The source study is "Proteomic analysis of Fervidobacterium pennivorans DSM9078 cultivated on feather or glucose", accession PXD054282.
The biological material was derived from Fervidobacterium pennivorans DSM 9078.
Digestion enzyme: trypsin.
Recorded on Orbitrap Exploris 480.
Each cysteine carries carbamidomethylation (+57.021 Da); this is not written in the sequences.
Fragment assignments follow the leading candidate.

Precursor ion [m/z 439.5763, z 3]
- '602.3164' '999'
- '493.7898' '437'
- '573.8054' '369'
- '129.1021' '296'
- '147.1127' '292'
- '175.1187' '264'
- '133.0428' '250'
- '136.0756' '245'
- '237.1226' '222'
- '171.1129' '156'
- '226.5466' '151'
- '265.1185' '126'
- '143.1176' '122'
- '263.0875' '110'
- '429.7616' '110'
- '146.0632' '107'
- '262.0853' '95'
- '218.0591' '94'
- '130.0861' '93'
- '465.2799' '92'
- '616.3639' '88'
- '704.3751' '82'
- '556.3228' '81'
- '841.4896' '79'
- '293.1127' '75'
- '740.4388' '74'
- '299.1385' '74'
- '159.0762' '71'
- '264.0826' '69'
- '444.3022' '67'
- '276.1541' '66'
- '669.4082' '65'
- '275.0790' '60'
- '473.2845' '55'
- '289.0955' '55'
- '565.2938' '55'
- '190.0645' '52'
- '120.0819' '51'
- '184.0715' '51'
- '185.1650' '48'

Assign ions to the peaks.
133.0428 -> C(cam) immonium | 143.1176 -> a2 | 171.1129 -> b2 | 175.1187 -> y1 | 190.0645 -> GC-28 internal | 218.0591 -> GC internal | 275.0790 -> GCG internal | 289.0955 -> CGA internal | 429.7616 -> y7^2+ | 444.3022 -> y3 | 465.2799 -> y8^2+ | 493.7898 -> y9^2+ | 556.3228 -> y4-17 | 565.2938 -> y10-17^2+ | 573.8054 -> y10^2+ | 602.3164 -> y11^2+ | 669.4082 -> y5-17 | 740.4388 -> y6-17 | 841.4896 -> y7-17

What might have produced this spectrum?
LGCGATAIELRR, confident, 99%

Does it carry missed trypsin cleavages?
1 (after R11).

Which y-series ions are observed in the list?
y1, y3, y7, y8, y9, y10 and y11.

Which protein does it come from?
tRNA pseudouridine synthase B (truB, H9UCV1), residues 187 to 198.

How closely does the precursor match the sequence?
Expected m/z 439.5750; deviation +3.0 ppm.